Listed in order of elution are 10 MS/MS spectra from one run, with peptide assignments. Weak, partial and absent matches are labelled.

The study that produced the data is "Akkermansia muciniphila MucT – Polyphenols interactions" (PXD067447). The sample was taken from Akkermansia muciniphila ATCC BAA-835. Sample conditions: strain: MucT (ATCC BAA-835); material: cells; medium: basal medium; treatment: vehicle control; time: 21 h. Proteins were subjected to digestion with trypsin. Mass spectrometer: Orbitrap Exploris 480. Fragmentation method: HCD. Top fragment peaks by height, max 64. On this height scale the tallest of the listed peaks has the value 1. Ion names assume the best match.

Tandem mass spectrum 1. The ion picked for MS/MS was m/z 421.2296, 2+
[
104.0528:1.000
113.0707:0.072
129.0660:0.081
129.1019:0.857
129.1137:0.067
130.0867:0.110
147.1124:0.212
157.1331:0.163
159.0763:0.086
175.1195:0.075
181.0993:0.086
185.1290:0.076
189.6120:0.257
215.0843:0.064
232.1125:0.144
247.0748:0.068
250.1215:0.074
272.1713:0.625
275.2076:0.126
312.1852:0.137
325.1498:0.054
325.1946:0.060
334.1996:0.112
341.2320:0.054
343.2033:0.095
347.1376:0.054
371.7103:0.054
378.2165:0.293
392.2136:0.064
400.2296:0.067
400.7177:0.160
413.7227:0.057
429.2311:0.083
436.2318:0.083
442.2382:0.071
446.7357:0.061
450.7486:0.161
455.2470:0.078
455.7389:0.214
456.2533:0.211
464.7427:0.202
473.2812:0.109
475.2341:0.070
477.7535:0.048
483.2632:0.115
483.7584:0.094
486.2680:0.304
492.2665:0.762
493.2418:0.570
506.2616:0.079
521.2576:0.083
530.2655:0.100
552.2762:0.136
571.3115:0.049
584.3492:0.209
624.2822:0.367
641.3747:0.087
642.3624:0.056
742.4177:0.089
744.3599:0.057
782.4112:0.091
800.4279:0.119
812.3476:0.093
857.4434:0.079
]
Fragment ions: 175.1195 [y1], 272.1713 [y2], 571.3115 [y5], 642.3624 [y6], 483.2632 [y4-NH3], 325.1498 [b4-NH3], 552.2762 [b6-H2O], 129.1137 [immonium R]
First choice: QAAAIDPR
Conf.: 90%
Lower-ranked matches: none close
Molecular formula: C35H60N12O12; Share of listed intensity explained: 11%; Neutral mass: 840.445 Da
Probably mixed in: ALRDKTDAGMMDCKK (4+, m/z 421.46): 147.1124 [y1], 185.1290 [b2], 275.2076 [y2], 341.2320 [b3], 378.2165 [y3], 456.2533 [b4], 493.2418 [y4], 584.3492 [b5], 624.2822 [y5], 800.4279 [b7], 812.3476 [y7]

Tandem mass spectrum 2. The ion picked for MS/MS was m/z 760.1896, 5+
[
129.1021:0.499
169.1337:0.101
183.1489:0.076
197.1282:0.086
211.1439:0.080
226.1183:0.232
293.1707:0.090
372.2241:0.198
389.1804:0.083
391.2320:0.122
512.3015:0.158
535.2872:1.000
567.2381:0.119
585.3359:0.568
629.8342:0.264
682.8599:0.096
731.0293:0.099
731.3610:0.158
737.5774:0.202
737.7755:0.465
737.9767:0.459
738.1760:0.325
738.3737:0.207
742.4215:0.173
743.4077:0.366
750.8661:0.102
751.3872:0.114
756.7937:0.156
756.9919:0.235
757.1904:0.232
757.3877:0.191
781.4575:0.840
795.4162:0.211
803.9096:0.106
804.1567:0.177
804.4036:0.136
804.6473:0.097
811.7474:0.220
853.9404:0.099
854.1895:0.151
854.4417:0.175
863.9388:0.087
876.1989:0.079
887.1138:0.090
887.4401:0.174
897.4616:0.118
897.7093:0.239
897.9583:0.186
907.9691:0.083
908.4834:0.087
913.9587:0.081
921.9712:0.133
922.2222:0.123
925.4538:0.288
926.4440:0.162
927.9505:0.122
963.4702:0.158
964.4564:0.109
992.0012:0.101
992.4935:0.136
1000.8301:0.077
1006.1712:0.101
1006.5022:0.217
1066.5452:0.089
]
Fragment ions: 585.3359 [y6], 293.1707 [y6++], 781.4575 [y8], 391.2320 [y8++], 512.3015 [y10++], 682.8599 [y13++], 795.4162 [y15++], 907.9691 [y17++], 737.5774 [y34^5], 211.1439 [b2], 854.4417 [b8], 927.9505 [b17++], 992.0012 [b18++], 811.7474 [b22+++], 887.1138 [b24+++], 925.4538 [b25+++], 963.4702 [b26+++], 1006.1712 [b27+++], 129.1021 [y1-H2O], 738.3737 [y14-NH3++], 183.1489 [a2], 756.7937 [prec-NH3^5], 567.2381 [int. PQPED], 737.7755 [y34^5 isotope], 737.9767 [y34^5 2nd isotope], 738.1760 [y34^5 3rd isotope], 756.9919 [prec-NH3^5 isotope], 757.1904 [prec-NH3^5 2nd isotope], 757.3877 [prec-NH3^5 3rd isotope], 1006.5022 [b27+++ isotope]
First choice: LPSSPEKDRLPETSGMEKPQPQPEDNKPVPAAAQK
Conf.: 90%
Lower-ranked matches: none close
Molecular formula: C163H266N46O56S; Share of listed intensity explained: 55%; Neutral mass: 3795.912 Da

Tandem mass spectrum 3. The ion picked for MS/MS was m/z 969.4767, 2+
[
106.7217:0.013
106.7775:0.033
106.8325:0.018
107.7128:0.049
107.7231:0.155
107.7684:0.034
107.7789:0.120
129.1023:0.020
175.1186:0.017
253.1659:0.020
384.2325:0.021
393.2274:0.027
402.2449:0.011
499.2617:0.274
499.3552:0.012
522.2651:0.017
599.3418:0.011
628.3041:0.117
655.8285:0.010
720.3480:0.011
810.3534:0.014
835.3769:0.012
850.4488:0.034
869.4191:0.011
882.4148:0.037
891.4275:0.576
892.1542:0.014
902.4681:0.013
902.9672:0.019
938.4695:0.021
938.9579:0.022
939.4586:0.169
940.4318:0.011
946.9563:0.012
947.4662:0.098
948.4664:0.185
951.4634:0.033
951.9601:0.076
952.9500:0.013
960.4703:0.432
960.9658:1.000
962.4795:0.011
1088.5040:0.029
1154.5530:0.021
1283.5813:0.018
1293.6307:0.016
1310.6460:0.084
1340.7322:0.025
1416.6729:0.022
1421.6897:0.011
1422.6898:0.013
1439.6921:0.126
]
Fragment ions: 175.1186 [y1], 393.2274 [y3], 522.2651 [y4], 850.4488 [y7], 1310.6460 [y11], 655.8285 [y11++], 1439.6921 [y12], 720.3480 [y12++], 384.2325 [b3], 499.2617 [b4], 628.3041 [b5], 1088.5040 [b9], 1416.6729 [b12], 882.4148 [b15++], 962.4795 [y8-NH3], 1293.6307 [y11-NH3], 1421.6897 [y12-H2O], 253.1659 [b2-NH3], 960.4703 [prec-H2O++], 960.9658 [prec-NH3++], 1422.6898 [y12-H2O isotope]
First choice: IRNDEPAYETAREFAR
Conf.: 90%
Lower-ranked matches: none close
Molecular formula: C83H128N26O28; Share of listed intensity explained: 56%; Neutral mass: 1936.939 Da

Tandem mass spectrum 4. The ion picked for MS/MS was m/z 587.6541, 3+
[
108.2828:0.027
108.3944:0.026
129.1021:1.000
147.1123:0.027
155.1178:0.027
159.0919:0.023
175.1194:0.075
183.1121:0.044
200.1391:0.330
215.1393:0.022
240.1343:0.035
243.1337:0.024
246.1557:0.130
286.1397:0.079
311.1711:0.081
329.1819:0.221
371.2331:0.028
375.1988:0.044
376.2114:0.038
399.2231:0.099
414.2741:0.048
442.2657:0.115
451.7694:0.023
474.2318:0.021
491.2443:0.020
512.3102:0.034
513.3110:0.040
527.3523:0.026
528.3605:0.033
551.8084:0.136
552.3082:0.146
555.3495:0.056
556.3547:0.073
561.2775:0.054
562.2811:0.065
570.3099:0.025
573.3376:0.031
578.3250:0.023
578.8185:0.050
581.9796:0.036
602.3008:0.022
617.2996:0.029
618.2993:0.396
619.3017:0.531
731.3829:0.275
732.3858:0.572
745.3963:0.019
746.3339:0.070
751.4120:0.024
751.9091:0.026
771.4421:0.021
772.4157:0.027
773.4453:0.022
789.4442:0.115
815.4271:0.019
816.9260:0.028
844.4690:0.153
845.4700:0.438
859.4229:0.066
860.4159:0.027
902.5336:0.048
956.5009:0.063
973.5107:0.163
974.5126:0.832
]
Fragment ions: 147.1123 [y1], 491.2443 [y4], 789.4442 [y7], 902.5336 [y8], 451.7694 [y8++], 751.4120 [y13++], 816.9260 [y14++], 617.2996 [b5], 746.3339 [b6], 859.4229 [b7], 129.1021 [y1-H2O], 771.4421 [y7-H2O], 772.4157 [y7-NH3], 581.9796 [prec-NH3+++], 751.9091 [y13++ isotope]
First choice: KMEEVEIIGIKDTQK
Conf.: 90%
Lower-ranked matches: none close
Molecular formula: C76H133N19O26S; Share of listed intensity explained: 21%; Neutral mass: 1759.940 Da

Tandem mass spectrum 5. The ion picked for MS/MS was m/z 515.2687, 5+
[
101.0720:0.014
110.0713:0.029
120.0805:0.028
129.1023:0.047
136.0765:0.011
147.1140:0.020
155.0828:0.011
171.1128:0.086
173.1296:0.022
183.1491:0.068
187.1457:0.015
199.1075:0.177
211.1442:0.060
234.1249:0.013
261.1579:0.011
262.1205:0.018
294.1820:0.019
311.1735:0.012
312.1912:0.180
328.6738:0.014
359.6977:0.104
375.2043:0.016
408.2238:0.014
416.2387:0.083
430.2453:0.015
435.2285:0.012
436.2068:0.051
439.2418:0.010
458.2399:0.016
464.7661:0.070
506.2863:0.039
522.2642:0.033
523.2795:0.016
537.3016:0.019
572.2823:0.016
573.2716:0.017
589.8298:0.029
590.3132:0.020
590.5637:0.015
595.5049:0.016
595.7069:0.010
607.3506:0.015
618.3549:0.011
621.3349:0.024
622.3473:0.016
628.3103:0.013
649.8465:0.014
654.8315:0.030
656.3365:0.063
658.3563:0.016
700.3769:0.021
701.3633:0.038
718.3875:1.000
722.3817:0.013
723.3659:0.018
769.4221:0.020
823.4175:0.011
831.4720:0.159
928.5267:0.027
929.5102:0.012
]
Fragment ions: 147.1140 [y1], 607.3506 [y5], 722.3817 [y6], 435.2285 [y7++], 654.8315 [y12++], 723.3659 [y13++], 823.4175 [y15++], 628.3103 [b6], 129.1023 [y1-H2O], 101.0720 [immonium Q], 110.0713 [immonium H], 120.0805 [immonium F]
First choice: VDGKNNVTVTVHPAVGDFDGFQKK
Conf.: 90%
Lower-ranked matches: none close
Molecular formula: C114H178N32O36; Share of listed intensity explained: 8%; Neutral mass: 2571.307 Da
Probably mixed in: TPIPVNFNK (2+, m/z 515.29): 199.1075 [b2], 312.1912 [b3], 408.2238 [y3], 522.2642 [y4], 621.3349 [y5], 718.3875 [y6], 769.4221 [b7], 831.4720 [y7], 928.5267 [y8]

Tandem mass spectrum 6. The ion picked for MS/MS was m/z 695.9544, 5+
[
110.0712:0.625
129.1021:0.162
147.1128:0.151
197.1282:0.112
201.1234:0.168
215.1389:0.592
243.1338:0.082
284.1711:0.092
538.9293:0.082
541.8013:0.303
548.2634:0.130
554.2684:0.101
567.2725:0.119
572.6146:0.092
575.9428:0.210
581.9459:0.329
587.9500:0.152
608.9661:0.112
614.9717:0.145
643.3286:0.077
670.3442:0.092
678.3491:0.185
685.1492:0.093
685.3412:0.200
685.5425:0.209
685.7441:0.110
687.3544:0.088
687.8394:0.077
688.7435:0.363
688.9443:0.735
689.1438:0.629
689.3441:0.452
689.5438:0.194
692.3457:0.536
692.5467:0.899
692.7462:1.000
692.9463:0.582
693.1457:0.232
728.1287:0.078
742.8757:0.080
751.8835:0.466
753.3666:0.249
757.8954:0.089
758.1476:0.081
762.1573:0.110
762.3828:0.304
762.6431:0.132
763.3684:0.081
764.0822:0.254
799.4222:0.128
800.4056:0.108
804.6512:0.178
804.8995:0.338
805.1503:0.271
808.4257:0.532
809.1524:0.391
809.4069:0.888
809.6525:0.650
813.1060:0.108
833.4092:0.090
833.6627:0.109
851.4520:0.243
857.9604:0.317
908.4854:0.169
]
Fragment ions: 147.1128 [y1], 284.1711 [y2], 541.8013 [y9++], 678.3491 [y12++], 751.8835 [y13++], 808.4257 [y14++], 857.9604 [y15++], 908.4854 [y16++], 243.1338 [b2], 554.2684 [b16+++], 587.9500 [b17+++], 129.1021 [y1-H2O], 742.8757 [y13-H2O++], 799.4222 [y14-H2O++], 753.3666 [b15-H2O++], 215.1389 [a2], 692.3457 [prec-H2O^5], 692.5467 [prec-NH3^5], 110.0712 [immonium H], 692.7462 [prec-NH3^5 isotope], 692.9463 [prec-NH3^5 2nd isotope], 693.1457 [prec-NH3^5 3rd isotope]
First choice: EIGMHSLRGGDVVGDHTVIFASDGERLELTHK
Conf.: 90%
Lower-ranked matches: none close
Molecular formula: C149H239N45O49S; Share of listed intensity explained: 45%; Neutral mass: 3474.736 Da

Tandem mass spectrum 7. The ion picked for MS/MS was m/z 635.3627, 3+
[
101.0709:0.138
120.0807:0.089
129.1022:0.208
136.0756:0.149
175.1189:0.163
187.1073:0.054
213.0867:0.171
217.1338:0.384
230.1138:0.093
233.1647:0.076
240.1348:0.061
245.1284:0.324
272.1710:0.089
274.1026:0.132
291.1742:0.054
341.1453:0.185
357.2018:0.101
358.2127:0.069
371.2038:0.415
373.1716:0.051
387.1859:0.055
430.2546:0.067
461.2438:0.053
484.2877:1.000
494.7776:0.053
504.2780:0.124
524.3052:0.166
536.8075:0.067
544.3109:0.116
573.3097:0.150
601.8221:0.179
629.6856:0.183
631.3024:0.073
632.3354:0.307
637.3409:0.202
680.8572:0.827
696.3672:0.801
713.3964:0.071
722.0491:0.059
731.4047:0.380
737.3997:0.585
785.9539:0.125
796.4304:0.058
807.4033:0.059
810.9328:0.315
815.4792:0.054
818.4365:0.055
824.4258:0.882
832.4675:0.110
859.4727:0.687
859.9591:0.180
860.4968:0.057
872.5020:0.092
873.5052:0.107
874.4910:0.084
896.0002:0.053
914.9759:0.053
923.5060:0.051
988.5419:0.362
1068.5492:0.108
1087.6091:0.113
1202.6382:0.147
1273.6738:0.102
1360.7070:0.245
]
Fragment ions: 175.1189 [y1], 832.4675 [y8], 874.4910 [y16++], 536.8075 [b9++], 484.2877 [y5-NH3], 629.6856 [prec-NH3+++], 120.0807 [immonium F], 136.0756 [immonium Y]
First choice: RIGYPVMVRPSFVLGGR
Conf.: 60%
Lower-ranked matches: something else (confidence 40%)
Neutral mass: 1903.066 Da
Probably mixed in: RVDIPDQPFISADVEKVQTVER (4+, m/z 636.09): 371.2038 [b3], 504.2780 [y4], 632.3354 [y5], 696.3672 [b6], 731.4047 [y6], 824.4258 [b7], 988.5419 [y8], 1068.5492 [b9], 1087.6091 [y9], 1202.6382 [y10], 1273.6738 [y11], 1360.7070 [y12]

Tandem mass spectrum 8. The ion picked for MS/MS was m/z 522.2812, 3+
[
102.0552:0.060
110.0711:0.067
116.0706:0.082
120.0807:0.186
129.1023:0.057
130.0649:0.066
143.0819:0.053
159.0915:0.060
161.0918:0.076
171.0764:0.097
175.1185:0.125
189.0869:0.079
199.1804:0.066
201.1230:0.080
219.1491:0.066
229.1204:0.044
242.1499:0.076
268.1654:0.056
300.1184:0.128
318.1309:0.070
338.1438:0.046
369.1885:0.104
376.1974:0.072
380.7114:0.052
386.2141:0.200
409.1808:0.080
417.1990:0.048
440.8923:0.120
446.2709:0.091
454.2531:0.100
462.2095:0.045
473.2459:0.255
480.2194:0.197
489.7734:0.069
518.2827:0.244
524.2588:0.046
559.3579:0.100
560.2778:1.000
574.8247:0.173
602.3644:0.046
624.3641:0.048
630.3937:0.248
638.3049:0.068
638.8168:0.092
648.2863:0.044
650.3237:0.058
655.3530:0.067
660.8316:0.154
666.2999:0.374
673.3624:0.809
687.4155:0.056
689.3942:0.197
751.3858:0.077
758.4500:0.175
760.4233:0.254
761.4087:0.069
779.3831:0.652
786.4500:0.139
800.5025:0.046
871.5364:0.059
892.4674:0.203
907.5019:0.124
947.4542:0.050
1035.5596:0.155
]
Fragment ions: 175.1185 [y1], 602.3644 [y5], 689.3942 [y6], 760.4233 [y7], 907.5019 [y8], 454.2531 [y8++], 489.7734 [y9++], 1035.5596 [y10], 518.2827 [y10++], 574.8247 [y11++], 624.3641 [y12++], 189.0869 [b2], 318.1309 [b3], 417.1990 [b4], 171.0764 [b2-H2O], 300.1184 [b3-H2O], 161.0918 [a2], 242.1499 [int. IGA], 102.0552 [immonium E], 120.0807 [immonium F]
First choice: STEVIGAFASELKGR
Conf.: 99%
Lower-ranked matches: none close
Molecular formula: C68H113N19O23; Share of listed intensity explained: 26%; Neutral mass: 1563.822 Da
Probably mixed in: EAHAAWLILSSPNR (3+, m/z 522.28): 338.1438 [b3], 386.2141 [y3], 409.1808 [b4], 473.2459 [y4], 480.2194 [b5], 560.2778 [y5], 666.2999 [b6], 673.3624 [y6], 779.3831 [b7], 786.4500 [y7], 892.4674 [b8]

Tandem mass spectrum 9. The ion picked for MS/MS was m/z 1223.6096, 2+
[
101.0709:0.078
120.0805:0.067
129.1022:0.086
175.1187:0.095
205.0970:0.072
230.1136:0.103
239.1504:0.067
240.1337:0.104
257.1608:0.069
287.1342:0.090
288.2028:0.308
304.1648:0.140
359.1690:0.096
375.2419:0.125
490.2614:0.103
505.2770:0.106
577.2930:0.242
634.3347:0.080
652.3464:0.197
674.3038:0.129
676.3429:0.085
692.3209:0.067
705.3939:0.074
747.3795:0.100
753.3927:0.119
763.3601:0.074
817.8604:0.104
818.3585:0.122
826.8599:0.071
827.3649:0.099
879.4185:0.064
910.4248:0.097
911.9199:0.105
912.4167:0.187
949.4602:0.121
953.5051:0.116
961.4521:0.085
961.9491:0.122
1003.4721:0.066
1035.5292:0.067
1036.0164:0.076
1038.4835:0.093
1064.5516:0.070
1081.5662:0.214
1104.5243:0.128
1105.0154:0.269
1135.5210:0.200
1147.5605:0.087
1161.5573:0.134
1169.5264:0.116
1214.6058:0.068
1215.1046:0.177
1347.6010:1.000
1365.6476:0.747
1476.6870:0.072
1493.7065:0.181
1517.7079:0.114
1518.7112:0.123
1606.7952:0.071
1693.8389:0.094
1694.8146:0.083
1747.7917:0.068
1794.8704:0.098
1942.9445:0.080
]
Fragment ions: 175.1187 [y1], 288.2028 [y2], 490.2614 [y4], 577.2930 [y5], 692.3209 [y6], 763.3601 [y7], 910.4248 [y8], 1038.4835 [y9], 1169.5264 [y10], 1365.6476 [y12], 1493.7065 [y13], 1606.7952 [y14], 1693.8389 [y15], 1794.8704 [y16], 1035.5292 [y18++], 505.2770 [b4], 652.3464 [b5], 753.3927 [b6], 953.5051 [b8], 1081.5662 [b9], 674.3038 [y6-H2O], 1476.6870 [y13-NH3], 359.1690 [b3-H2O], 634.3347 [b5-H2O], 1064.5516 [b9-NH3], 1214.6058 [prec-H2O++], 1215.1046 [prec-NH3++], 230.1136 [int. TQ], 257.1608 [int. QK], 101.0709 [immonium Q], 120.0805 [immonium F]
First choice: FTQKFTSLQPVMQFADSDSLR
Conf.: 99%
Lower-ranked matches: none close
Molecular formula: C109H168N28O34S; Share of listed intensity explained: 49%; Neutral mass: 2445.205 Da
Probably mixed in: FGVASSDKSHVDDYGSIGVTQGIPDGEAMAWSDLR (3+, m/z 1223.24): 205.0970 [b2], 304.1648 [b3], 676.3429 [y5], 747.3795 [y6], 879.4185 [b9], 949.4602 [y8], 1135.5210 [y10], 1347.6010 [y12], 1517.7079 [y14]

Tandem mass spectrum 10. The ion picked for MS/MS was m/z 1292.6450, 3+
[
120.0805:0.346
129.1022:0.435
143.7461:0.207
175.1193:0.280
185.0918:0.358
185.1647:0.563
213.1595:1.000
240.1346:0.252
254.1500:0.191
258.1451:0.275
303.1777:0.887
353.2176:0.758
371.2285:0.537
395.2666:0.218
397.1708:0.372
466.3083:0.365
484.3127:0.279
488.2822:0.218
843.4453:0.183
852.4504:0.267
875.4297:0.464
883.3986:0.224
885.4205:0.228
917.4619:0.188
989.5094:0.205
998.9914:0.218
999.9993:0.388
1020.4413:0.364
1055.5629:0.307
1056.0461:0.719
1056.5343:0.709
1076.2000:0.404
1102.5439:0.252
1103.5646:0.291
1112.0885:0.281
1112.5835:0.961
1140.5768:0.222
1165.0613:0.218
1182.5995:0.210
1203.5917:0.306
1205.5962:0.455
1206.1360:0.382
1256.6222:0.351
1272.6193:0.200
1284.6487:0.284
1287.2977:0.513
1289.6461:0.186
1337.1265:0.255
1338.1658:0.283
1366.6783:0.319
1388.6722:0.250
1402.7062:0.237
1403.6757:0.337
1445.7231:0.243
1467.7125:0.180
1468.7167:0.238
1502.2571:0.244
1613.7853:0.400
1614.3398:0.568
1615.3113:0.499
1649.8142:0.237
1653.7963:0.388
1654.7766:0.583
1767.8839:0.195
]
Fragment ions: 175.1193 [y1], 488.2822 [y4], 875.4297 [y8], 1102.5439 [y10], 1203.5917 [y11], 1366.6783 [y12], 1467.7125 [y13], 1653.7963 [y15], 1402.7062 [b11], 917.4619 [b15++], 998.9914 [b16++], 1112.0885 [b18++], 1140.5768 [b19++], 1165.0613 [y21-NH3++], 843.4453 [b14-NH3++], 1103.5646 [b18-NH3++], 120.0805 [immonium F], 1468.7167 [y13 isotope]
First choice: FVKEYRDSTYLKTAMYLLGETYTNLGNTDEAIR
Conf.: 90%
Lower-ranked matches: none close
Molecular formula: C173H267N43O56S; Share of listed intensity explained: 21%; Neutral mass: 3874.913 Da